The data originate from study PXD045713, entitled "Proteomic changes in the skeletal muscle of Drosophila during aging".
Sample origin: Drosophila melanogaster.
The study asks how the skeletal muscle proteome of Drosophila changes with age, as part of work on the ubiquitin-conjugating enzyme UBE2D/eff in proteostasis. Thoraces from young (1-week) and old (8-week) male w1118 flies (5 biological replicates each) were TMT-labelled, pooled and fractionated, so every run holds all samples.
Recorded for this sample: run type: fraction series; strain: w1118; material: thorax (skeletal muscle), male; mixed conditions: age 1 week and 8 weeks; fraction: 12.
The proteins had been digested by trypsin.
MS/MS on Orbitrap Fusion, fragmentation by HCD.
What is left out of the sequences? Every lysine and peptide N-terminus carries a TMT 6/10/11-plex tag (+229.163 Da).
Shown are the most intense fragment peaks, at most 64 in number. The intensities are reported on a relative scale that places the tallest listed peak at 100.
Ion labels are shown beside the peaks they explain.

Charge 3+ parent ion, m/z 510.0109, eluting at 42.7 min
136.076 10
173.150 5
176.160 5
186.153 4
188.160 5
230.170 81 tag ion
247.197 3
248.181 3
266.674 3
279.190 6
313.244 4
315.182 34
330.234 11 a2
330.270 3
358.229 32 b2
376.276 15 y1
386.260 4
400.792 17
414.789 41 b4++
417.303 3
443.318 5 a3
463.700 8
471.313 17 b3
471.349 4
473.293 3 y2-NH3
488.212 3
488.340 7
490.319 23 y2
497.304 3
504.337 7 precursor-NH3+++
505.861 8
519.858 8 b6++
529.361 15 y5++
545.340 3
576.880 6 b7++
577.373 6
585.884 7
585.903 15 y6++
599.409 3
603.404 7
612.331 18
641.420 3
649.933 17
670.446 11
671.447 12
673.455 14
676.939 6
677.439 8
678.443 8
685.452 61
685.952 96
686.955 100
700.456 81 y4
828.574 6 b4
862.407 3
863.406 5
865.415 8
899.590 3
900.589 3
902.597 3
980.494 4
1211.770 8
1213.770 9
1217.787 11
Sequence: AGLKIPNK, 45%; or AGLKINPK, 25%
Two adjacent residues could be the other way round.
Precursor neutral mass: 1527.011 Da